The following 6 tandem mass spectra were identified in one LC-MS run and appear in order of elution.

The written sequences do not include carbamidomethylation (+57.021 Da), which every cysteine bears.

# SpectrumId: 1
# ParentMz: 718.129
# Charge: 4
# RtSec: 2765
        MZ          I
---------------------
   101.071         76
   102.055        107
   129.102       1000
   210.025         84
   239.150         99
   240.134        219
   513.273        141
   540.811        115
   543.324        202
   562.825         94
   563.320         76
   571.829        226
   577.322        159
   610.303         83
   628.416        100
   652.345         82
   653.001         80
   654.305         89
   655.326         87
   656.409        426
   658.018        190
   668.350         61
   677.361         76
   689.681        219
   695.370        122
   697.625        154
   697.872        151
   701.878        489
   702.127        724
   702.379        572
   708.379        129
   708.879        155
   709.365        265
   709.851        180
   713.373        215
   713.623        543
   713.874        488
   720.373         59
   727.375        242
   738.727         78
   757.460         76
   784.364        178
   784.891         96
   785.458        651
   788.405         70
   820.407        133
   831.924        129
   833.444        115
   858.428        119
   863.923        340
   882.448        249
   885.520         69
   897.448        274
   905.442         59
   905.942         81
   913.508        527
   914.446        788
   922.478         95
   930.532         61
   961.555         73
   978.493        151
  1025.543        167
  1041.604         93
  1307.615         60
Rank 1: RVISSIEQKTSADGNEKKIEM(ox)VRAY at M+1
Match confidence: 99%
Share of listed intensity explained: 74%; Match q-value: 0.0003
Fragment ions: 914.446 is y16++ | 702.127 is precursor-CH4SO++++ isotope | 785.458 is b7 | 702.379 is precursor-CH4SO++++ 2nd isotope | 713.623 is precursor-NH3++++ | 913.508 is b8 | 701.878 is precursor-CH4SO++++ | 713.874 is precursor-NH3++++ isotope | 656.409 is b6 | 863.923 is y15++ | 897.448 is y7 | 882.448 is y16-CH4SO++ | 727.375 is y12++ | 571.829 is b10++ | 713.373 is precursor-H2O++++ | 543.324 is b5 | 658.018 is b18+++ | 784.364 is y6 | 1025.543 is y8 | 577.322 is y9++ | 708.879 is b13++ isotope | 978.493 is y17++ | 513.273 is y8++ | 820.407 is y14++ | 831.924 is y15-CH4SO++ | 708.379 is b13++ | 858.428 is b16++ | 102.055 is Imm-E | 628.416 is a6 | 239.150 is b2-NH3 | 784.891 is y13++ | 922.478 is b17++ | 562.825 is b10-H2O++ | 1041.604 is b9 | 655.326 is y5 | 905.942 is y16-NH3++ | 738.727 is b20+++ | 101.071 is Imm-Q | 757.460 is a7 | 563.320 is b10-NH3++ | 788.405 is y14-CH4SO++ | 905.442 is y16-H2O++

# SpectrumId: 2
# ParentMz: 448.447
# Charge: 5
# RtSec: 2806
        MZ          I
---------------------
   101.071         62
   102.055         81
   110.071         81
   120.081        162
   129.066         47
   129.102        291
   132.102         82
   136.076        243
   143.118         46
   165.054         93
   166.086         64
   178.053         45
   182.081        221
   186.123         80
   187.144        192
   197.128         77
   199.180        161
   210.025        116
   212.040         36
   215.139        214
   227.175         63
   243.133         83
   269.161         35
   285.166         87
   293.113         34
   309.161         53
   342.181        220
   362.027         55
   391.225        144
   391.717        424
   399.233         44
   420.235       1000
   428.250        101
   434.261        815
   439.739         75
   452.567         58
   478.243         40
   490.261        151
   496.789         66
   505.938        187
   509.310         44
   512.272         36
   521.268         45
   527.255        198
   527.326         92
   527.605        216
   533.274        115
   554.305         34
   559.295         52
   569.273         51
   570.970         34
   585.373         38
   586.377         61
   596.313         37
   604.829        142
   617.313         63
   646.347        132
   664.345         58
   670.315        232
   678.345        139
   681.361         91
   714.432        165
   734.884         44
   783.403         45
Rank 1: GKIEVIEIM(ox)TDRGSGKKRGF at M+1
Match confidence: 99%
Share of listed intensity explained: 18%; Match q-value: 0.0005
Fragment ions: 120.081 is Imm-F | 490.261 is y13+++ | 604.829 is y11++ | 678.345 is y12++ | 646.347 is y12-CH4SO++ | 533.274 is y14+++ | 428.250 is b4 | 102.055 is Imm-E | 186.123 is b2 | 496.789 is y9++ | 166.086 is y1 | 452.567 is y12+++ | 509.310 is b5-H2O | 734.884 is y13++ | 596.313 is y11-NH3++ | 570.970 is y15+++ | 554.305 is y10++

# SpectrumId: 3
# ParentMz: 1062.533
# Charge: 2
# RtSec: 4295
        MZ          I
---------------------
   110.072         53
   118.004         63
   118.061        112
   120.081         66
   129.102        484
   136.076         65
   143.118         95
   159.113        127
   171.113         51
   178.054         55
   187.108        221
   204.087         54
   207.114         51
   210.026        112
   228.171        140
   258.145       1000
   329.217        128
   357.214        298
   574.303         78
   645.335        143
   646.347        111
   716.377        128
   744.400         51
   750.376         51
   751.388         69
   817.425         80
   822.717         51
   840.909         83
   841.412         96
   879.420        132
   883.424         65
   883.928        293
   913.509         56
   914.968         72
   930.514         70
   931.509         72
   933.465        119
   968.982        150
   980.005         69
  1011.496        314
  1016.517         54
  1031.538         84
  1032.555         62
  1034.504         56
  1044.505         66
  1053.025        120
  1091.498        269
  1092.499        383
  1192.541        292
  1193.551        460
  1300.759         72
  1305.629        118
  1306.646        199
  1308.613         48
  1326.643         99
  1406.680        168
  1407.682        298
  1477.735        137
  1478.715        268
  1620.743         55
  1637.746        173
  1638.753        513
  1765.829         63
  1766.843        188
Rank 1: SVAVKCATITPDEARVEEF at M+2
Match confidence: 99%
Share of listed intensity explained: 60%; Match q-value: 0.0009
Fragment ions: 258.145 is b3 | 1638.753 is y14 isotope | 1193.551 is y10 isotope | 1092.499 is y9 isotope | 1407.682 is y12 isotope | 357.214 is b4 | 883.928 is y15++ isotope | 1192.541 is y10 | 1091.498 is y9 | 187.108 is b2 | 1766.843 is y15 isotope | 1637.746 is y14 | 1406.680 is y12 | 645.335 is b6 | 879.420 is y7 | 716.377 is b7 | 329.217 is a4 | 159.113 is a2 | 1053.025 is precursor-NH3++ | 1305.629 is y11 | 817.425 is b8 | 930.514 is b9 | 120.081 is Imm-F | 883.424 is y15++ | 1765.829 is y15 | 750.376 is y6

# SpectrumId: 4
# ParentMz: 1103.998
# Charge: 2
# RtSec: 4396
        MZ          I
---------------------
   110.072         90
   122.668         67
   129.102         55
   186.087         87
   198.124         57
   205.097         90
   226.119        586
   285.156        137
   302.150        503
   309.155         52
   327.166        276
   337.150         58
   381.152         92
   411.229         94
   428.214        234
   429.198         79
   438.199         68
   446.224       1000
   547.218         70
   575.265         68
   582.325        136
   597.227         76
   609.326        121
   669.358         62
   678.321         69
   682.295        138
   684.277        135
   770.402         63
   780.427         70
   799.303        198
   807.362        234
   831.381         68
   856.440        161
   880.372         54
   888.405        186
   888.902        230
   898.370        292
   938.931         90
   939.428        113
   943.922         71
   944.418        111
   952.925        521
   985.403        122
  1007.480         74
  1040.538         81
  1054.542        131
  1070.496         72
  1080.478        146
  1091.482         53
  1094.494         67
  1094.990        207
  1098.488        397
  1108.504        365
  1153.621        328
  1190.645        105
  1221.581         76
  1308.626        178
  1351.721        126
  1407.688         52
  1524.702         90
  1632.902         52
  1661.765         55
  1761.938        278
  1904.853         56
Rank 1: KCEEHDVSLPLSEHNEPW at M+1
Match confidence: 99%
Share of listed intensity explained: 48%; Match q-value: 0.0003
Fragment ions: 952.925 is b16++ | 302.150 is y2 | 1098.488 is b9 | 1108.504 is y9 | 898.370 is b7 | 888.902 is b15++ isotope | 1094.990 is precursor-NH3++ | 799.303 is b6 | 888.405 is b15++ | 1308.626 is b11 | 1080.478 is b9-H2O | 682.295 is y5 | 684.277 is b5 | 985.403 is b8 | 944.418 is b16-NH3++ | 381.152 is internal EHN | 110.072 is Imm-H | 205.097 is y1 | 1524.702 is b13 | 1221.581 is y10 | 1070.496 is a9 | 943.922 is b16-H2O++ | 547.218 is b4 | 678.321 is internal PLSEHN | 831.381 is b14++ | 1094.494 is precursor-H2O++ | 1904.853 is b16 | 1661.765 is b14 | 1091.482 is y9-NH3 | 1407.688 is y12

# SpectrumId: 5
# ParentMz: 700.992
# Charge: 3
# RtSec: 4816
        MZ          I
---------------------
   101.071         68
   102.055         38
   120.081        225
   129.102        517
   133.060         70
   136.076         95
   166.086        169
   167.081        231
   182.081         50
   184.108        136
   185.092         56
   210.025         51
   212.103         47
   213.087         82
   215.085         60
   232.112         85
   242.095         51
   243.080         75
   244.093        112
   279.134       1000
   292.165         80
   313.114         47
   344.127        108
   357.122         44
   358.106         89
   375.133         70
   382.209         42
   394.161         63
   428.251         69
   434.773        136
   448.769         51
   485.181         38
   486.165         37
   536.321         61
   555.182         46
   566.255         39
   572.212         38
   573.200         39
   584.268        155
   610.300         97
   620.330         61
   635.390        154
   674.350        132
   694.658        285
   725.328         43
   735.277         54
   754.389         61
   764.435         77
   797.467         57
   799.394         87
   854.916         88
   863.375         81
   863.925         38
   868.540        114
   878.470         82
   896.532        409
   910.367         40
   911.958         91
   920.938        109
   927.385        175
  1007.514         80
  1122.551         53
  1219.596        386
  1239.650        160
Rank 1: QMDQSYKPDENEVRTLF at M+1
Match confidence: 90%
Share of listed intensity explained: 40%; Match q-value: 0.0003
Fragment ions: 1219.596 is y10 | 694.658 is precursor-H2O+++ | 120.081 is Imm-F | 166.086 is y1 | 635.390 is y5 | 674.350 is y11++ | 920.938 is y15++ | 610.300 is y10++ | 136.076 is Imm-Y | 358.106 is b3-NH3 | 854.916 is y14-NH3++ | 799.394 is y13++ | 232.112 is a2 | 878.470 is y7 | 863.375 is b7-H2O | 1007.514 is y8 | 764.435 is y6 | 243.080 is b2-NH3 | 375.133 is b3 | 101.071 is a1 | 536.321 is y4 | 735.277 is b6-H2O | 1122.551 is y9 | 242.095 is b2-H2O | 357.122 is b3-H2O | 573.200 is b5-NH3 | 102.055 is Imm-E | 485.181 is b4-H2O | 572.212 is b5-H2O | 486.165 is b4-NH3

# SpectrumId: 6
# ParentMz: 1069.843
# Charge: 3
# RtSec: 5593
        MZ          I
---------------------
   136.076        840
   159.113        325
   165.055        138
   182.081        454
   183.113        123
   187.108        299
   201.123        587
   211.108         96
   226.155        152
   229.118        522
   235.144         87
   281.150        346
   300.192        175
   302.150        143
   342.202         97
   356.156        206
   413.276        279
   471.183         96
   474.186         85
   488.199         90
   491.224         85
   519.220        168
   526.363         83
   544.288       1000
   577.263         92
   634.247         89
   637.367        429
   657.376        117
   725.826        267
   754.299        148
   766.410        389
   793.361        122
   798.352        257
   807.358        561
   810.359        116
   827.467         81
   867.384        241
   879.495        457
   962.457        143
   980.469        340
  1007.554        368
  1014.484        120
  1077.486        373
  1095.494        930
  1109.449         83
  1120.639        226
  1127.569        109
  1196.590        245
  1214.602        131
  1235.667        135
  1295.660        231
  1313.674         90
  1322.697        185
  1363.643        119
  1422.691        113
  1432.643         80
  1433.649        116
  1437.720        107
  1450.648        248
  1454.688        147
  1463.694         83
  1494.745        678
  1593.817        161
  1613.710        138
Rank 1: EVISDEHGIDPSGNYVGDSDLQLERISVY at M+1
Match confidence: 99%
Share of listed intensity explained: 73%; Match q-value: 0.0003
Fragment ions: 1095.494 is b10 | 136.076 is Imm-Y | 1494.745 is y13 | 201.123 is a2 | 807.358 is b15++ | 229.118 is b2 | 879.495 is y7 | 182.081 is y1 | 637.367 is y5 | 766.410 is y6 | 1077.486 is b10-H2O | 1007.554 is y8 | 281.150 is y2 | 980.469 is b9 | 159.113 is internal SV-CO | 187.108 is internal SV | 725.826 is b14++ | 798.352 is b15-H2O++ | 1450.648 is b14 | 867.384 is b8 | 1120.639 is y9 | 356.156 is internal PSGN | 1322.697 is y11 | 300.192 is internal VIS | 519.220 is internal PSGNY | 1593.817 is y14 | 1454.688 is b27-H2O++ | 962.457 is b9-H2O | 1613.710 is b15 | 1235.667 is y10 | 1363.643 is b25++ | 1433.649 is b14-H2O isotope | 810.359 is b7 | 1437.720 is y12 | 342.202 is b3 | 211.108 is b2-H2O | 1463.694 is b27++ | 1432.643 is b14-H2O

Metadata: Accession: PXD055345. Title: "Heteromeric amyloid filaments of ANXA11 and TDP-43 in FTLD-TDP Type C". The sample originates from Homo sapiens. Conditions of this sample: material: prefrontal cortex, sarkosyl-insoluble filament extract; clinical group: FTLD-TDP type C; extract: sarkosyl-insoluble, chymotrypsin digest; fraction: 3. Protease: chymotrypsin. Instrument: Q Exactive Plus, HCD.